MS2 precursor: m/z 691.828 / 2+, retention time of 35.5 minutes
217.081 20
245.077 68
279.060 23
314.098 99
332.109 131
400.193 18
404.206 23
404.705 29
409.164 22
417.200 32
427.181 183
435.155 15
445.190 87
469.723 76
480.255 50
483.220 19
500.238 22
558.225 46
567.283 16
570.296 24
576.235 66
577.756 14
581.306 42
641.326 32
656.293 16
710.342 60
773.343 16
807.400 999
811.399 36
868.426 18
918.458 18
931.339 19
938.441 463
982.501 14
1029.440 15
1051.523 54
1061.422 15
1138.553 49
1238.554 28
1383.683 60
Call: DESIMPETTFGR
P(correct): 90%
Other possibilities: none in contention
Modified residues: none
Theoretical neutral mass: 1381.6184 Da
Bond coverage: 7 of 11
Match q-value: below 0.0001
Stretches of unproven order: D1-E2, T9-R12
Assigned peaks: 807.400 -> y7 | 938.441 -> y8 | 427.181 -> b4-H2O | 332.109 -> b3 | 314.098 -> b3-H2O | 445.190 -> b4 | 469.723 -> y8^2 | 245.077 -> b2 | 576.235 -> b5 | 710.342 -> y6 | 1051.523 -> y9 | 480.255 -> y4 | 1138.553 -> y10 | 558.225 -> b5-H2O | 581.306 -> y5 | 417.200 -> a4 | 404.206 -> y7^2 | 217.081 -> a2

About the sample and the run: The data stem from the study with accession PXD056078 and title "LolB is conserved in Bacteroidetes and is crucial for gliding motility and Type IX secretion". Sample organism: Flavobacterium johnsoniae. Digested with trypsin. Instrument: timsTOF Pro.